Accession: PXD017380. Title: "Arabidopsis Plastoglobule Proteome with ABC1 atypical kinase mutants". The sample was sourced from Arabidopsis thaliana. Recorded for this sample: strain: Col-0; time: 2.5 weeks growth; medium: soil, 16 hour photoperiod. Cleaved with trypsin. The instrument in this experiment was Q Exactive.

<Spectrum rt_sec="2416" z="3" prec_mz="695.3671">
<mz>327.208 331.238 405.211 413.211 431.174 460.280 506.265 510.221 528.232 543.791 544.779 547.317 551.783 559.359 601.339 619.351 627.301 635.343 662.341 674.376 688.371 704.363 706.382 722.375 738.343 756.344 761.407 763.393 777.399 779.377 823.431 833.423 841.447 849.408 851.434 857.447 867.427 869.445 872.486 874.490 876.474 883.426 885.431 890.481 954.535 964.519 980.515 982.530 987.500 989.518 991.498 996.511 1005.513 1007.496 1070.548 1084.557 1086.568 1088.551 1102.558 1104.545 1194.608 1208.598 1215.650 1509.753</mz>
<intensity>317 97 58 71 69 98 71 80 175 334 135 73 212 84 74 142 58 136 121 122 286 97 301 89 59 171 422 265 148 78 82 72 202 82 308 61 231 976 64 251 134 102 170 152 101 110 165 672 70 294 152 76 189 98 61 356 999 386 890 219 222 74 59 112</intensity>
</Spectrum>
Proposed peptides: unknown